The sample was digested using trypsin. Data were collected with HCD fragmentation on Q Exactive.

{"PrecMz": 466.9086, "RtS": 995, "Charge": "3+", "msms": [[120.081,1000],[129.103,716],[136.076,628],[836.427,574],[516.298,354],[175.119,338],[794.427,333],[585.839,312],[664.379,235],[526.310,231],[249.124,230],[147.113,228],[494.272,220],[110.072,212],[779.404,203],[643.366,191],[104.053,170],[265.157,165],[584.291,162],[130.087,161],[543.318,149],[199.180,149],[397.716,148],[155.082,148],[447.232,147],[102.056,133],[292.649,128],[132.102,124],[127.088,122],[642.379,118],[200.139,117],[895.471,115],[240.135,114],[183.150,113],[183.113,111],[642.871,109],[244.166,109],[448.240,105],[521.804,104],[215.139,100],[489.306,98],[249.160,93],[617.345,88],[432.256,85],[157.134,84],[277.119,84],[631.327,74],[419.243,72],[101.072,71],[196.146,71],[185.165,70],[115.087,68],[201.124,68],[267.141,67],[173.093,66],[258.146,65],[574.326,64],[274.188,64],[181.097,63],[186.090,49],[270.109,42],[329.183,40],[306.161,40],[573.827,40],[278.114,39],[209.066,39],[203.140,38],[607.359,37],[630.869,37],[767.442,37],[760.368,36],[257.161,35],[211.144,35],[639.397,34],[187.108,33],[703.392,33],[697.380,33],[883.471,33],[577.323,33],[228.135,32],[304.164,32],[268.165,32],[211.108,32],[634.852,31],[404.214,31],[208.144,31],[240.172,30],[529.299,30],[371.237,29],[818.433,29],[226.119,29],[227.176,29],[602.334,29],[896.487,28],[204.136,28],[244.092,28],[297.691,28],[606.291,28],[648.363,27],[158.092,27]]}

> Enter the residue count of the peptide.
The peptide is 12 residues long.

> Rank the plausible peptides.
FENLTPLHANSR
Certainty: very strong, 99%

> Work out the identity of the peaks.
102.056  immonium E
110.072  immonium H
120.081  immonium F
158.092  y1-NH3
175.119  y1
249.124  a2
277.119  b2
292.649  y5²⁺
329.183  int(NLT)
397.716  y7²⁺
419.243  int(PLHA)
447.232  y4
448.240  y8²⁺
584.291  y5
697.380  y6
794.427  y7
895.471  y8